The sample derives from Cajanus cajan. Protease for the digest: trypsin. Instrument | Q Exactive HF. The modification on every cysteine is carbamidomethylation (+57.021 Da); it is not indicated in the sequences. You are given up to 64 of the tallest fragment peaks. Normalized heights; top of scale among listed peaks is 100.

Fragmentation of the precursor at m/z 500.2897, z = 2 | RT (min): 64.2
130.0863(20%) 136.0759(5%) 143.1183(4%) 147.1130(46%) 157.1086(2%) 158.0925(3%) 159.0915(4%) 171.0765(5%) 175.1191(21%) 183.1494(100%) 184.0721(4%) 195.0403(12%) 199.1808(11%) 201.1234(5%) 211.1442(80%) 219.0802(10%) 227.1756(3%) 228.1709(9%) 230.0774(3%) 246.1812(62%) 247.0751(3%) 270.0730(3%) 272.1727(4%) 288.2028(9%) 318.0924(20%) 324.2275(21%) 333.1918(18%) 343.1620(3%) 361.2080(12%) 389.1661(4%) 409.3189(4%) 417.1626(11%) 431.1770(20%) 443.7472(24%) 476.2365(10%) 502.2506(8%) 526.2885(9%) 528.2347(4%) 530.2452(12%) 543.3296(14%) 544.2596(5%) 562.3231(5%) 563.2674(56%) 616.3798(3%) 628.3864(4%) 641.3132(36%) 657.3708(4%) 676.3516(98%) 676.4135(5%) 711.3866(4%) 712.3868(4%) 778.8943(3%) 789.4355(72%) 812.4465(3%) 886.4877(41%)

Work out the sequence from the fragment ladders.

Charge 2+ and m/z 500.2897 put the neutral mass of the precursor at 998.565 Da.

y fragments, read from the C-terminus, starting with one water and one proton (19.018):
y1 147.1130: +128.0952 = K
y2 246.1812: +99.0682 = V
y3 361.2080: +115.0268 = D
y4 476.2365: +115.0285 = D
y5 563.2674: +87.0309 = S
y6 676.3516: +113.0842 = L/I
y7 789.4355: +113.0839 = L/I
y8 886.4877: +97.0522 = P
From the end of the y ladder to the whole peptide (MH+): 113.08 = L/I

In the b series, reading runs from the N-terminus and begins at a proton (1.007):
b2 211.1442: +210.1369 = possibly L/I + P
b3 324.2275: +113.0833 = L/I

The match is IPLISDDVK (calculated mass 998.565 Da). The steps do not tell L from I, so the letters chosen there are not shown by the ladders.

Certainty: 99%
What each peak is: 130.0863 = y1-NH3; 147.1130 = y1; 183.1494 = a2; 199.1808 = LI-CO internal; 201.1234 = IS internal; 211.1442 = b2; 227.1756 = LI internal; 228.1709 = y2-H2O; 246.1812 = y2; 318.0924 = SDD internal; 324.2275 = b3; 361.2080 = y3; 417.1626 = SDDV internal; 431.1770 = ISDD internal; 443.7472 = y8^2+; 476.2365 = y4; 526.2885 = PLISD internal; 563.2674 = y5; 641.3132 = PLISDD internal; 676.3516 = y6; 789.4355 = y7; 886.4877 = y8